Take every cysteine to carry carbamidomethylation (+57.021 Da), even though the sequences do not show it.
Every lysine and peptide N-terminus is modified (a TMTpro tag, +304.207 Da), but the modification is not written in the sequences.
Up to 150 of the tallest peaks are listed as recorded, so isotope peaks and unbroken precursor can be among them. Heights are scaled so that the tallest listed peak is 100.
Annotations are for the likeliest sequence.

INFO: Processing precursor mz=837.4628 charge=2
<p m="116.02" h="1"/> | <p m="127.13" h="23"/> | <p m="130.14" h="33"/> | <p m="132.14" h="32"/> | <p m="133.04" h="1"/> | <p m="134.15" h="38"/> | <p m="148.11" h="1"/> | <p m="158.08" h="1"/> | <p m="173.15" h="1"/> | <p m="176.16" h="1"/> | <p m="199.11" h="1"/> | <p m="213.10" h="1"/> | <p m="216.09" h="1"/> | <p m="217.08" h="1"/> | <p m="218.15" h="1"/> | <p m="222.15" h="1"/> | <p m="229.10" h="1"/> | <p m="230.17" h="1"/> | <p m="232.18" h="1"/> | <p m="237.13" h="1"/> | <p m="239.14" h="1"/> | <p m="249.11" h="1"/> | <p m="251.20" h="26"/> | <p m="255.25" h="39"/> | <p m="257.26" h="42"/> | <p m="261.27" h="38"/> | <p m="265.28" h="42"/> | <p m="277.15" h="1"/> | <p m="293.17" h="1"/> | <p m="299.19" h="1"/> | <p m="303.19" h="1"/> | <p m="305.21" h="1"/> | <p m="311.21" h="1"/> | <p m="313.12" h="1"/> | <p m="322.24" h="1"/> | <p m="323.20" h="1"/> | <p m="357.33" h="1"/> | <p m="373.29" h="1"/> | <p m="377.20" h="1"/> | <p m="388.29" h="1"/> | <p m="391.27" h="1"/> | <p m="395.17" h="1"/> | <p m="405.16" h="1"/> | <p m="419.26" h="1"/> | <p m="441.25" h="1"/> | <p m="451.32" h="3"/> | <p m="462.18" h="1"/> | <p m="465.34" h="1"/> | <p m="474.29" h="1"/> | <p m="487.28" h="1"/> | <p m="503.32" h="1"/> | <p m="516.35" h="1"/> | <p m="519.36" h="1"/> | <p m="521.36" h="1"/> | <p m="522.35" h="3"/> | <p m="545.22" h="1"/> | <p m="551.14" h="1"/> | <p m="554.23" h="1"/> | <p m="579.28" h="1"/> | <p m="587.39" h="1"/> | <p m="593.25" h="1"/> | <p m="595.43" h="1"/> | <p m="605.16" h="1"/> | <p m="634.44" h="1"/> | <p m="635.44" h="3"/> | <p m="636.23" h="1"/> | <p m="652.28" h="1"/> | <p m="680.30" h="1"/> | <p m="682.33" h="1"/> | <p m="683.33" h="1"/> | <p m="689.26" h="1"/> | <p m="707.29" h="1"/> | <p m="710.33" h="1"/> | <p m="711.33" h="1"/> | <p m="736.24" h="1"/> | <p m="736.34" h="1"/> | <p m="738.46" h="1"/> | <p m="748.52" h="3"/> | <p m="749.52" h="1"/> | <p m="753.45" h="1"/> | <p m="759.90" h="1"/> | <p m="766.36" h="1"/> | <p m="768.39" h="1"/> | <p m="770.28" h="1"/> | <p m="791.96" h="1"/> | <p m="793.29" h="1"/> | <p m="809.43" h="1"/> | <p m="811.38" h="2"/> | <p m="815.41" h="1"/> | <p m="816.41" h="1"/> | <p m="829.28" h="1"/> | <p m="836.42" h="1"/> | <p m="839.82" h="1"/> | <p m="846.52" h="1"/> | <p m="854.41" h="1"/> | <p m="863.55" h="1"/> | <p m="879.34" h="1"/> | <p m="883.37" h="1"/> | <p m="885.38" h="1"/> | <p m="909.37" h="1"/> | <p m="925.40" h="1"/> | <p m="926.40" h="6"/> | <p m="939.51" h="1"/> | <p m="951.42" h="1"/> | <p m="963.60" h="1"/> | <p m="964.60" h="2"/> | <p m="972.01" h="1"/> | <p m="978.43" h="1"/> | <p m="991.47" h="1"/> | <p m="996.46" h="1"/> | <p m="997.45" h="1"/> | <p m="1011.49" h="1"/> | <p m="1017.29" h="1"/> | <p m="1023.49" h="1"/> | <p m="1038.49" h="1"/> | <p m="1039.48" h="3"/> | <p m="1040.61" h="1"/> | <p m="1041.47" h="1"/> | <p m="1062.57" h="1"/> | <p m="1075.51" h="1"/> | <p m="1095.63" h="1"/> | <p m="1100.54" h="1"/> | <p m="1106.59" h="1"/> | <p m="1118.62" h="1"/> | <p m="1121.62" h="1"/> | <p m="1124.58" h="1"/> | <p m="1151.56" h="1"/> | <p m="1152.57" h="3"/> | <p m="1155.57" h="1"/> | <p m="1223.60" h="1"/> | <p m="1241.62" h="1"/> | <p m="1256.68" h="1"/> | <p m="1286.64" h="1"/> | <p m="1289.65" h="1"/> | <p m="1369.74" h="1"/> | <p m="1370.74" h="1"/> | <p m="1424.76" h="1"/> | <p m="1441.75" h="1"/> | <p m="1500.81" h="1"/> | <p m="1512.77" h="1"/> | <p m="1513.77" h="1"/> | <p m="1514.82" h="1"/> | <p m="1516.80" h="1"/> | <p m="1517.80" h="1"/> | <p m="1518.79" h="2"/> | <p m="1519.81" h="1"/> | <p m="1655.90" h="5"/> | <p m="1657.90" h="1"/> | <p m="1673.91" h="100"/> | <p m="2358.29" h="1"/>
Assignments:
ion	m/z
reporter	127.13
reporter	130.14
reporter	132.14
imm(C(cam))	133.04
reporter	134.15
tag ion	305.21
a1	391.27
b1	419.26
y1	451.32
y6-17^2	474.29
y2	522.35
b2	579.28
y3	635.44
a3	682.33
b3	710.33
b3 M+1	711.33
y4	748.52
y4 M+1	749.52
b4	811.38
y5-17	846.52
y5	863.55
b5-17	909.37
b5	926.40
y6	964.60
a6	1011.49
b6	1039.48
y7	1095.63
a7	1124.58
b7	1152.57
b8	1223.60
precursor	1673.91
Peptide: NCMTDLLAK (strong, 90%)
Mass error: -1.6 ppm
Backbone bonds with an ion: 8 of 8
Taxon: Cricetulus griseus
Measured neutral mass: 1672.911 Da
Residues whose order the peaks leave open: none

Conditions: Material from Cricetulus griseus was analysed. Recorded for this sample: run type: fraction series; strain: CHO-K1 GS; material: cells; extract: tryptic peptides, high pH reversed-phase fraction; fraction: fraction 3. The digesting enzyme was trypsin. What were the spectra measured on? timsTOF Pro.